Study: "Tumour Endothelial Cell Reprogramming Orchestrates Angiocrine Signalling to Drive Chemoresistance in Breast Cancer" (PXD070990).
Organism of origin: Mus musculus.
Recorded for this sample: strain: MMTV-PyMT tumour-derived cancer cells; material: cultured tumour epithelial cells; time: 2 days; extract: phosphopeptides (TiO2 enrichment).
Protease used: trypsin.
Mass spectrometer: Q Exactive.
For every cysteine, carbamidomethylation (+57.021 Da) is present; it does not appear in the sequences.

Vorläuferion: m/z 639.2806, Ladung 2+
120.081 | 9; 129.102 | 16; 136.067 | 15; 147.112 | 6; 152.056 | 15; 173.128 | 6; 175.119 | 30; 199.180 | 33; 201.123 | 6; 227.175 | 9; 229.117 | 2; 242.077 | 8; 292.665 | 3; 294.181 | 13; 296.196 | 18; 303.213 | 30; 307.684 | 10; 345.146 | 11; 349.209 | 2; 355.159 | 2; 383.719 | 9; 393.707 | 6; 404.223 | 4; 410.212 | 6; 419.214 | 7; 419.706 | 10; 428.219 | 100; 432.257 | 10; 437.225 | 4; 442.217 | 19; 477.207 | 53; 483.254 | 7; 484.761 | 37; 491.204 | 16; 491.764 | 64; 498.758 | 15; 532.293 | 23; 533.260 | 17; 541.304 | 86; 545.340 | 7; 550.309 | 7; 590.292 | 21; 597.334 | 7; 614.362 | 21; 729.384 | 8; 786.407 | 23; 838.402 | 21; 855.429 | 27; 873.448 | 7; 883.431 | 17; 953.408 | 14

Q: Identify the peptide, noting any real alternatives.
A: LLS(ph)GDS(ph)IEKR
Reliability: 99%

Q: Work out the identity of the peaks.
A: 175.119 [y1], 303.213 [y2], 432.257 [y3], 545.340 [y4], 227.175 [b2], 614.362 [y5-H3PO4], 307.684 [y5-H3PO4++], 729.384 [y6-H3PO4], 786.407 [y7-H3PO4], 393.707 [y7-H3PO4++], 953.408 [y8-H3PO4], 477.207 [y8-H3PO4++], 296.196 [b3-H3PO4], 199.180 [a2], 590.292 [prec-H3PO4++]